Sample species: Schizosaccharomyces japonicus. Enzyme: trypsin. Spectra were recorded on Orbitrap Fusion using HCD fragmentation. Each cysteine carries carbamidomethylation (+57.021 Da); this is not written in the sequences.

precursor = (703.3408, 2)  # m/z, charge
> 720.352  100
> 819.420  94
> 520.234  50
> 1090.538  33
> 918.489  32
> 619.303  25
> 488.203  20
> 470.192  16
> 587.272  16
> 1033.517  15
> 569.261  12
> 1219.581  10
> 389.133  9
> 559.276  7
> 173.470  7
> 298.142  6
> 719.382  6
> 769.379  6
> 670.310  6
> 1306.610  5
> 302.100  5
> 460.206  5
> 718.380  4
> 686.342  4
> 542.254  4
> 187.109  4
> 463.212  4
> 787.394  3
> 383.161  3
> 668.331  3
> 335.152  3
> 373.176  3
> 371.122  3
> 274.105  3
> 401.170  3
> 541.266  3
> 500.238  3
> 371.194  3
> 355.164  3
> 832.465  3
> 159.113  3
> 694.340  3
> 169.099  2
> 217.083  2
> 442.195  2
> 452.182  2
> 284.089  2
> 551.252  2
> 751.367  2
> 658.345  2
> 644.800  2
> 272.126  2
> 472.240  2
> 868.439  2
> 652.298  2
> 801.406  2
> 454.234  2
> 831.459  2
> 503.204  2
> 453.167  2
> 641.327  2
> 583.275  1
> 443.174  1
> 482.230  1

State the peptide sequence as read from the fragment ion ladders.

Precursor m/z 703.3408 at 2+ works out to 1404.667 Da neutral mass.

y ladder as read from the C-terminus, with water plus a proton (19.018) as the base:
y2 335.152: +316.134 = possibly C(+57.02) + R
y3 463.212: +128.060 = Q
y4 520.234: +57.022 = G
y5 619.303: +99.069 = V
y6 720.352: +101.049 = T
y7 819.420: +99.068 = V
y8 918.489: +99.069 = V
y9 1033.517: +115.028 = D
y10 1090.538: +57.021 = G
y11 1219.581: +129.043 = E
y12 1306.610: +87.029 = S
Remaining mass between the last y ion and MH+: 99.06 = V

b series, N-terminal residue first, counted from a proton (1.007):
b2 187.109: +186.102 = possibly S + V
b ion 373.176: +186.067 = possibly W, or A + D, or E + G
b ion 488.203: +115.027 = D
b ion 587.272: +99.069 = V
b ion 686.342: +99.070 = V
b ion 787.394: +101.052 = T

From these steps alone: VSEGDVVTVGQ[gap 316.134].

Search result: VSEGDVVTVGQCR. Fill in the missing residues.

316.134: C[Carbamidomethyl]R, 316.132 by calculation
Whole peptide: calculated 1404.667 Da, measured 1404.667.

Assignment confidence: confident, 99%
Ions assigned: [(159.113, "a2"), (169.099, "b2-H2O"), (187.109, "b2"), (217.083, "internal SE"), (272.126, "internal GDV"), (274.105, "internal SEG"), (284.089, "internal EGD-H2O"), (298.142, "b3-H2O"), (302.100, "internal EGD"), (335.152, "y2"), (355.164, "b4-H2O"), (371.194, "internal GDVV"), (373.176, "b4"), (389.133, "internal SEGD"), (401.170, "internal EGDV"), (460.206, "a5"), (463.212, "y3"), (470.192, "b5-H2O"), (488.203, "b5"), (503.204, "y4-NH3"), (520.234, "y4"), (559.276, "a6"), (569.261, "b6-H2O"), (587.272, "b6"), (619.303, "y5"), (644.800, "y12-H2O++"), (658.345, "a7"), (668.331, "b7-H2O"), (686.342, "b7"), (694.340, "prec-H2O++"), (720.352, "y6"), (769.379, "b8-H2O"), (787.394, "b8"), (801.406, "y7-H2O"), (819.420, "y7"), (918.489, "y8"), (1033.517, "y9"), (1090.538, "y10"), (1219.581, "y11"), (1306.610, "y12")]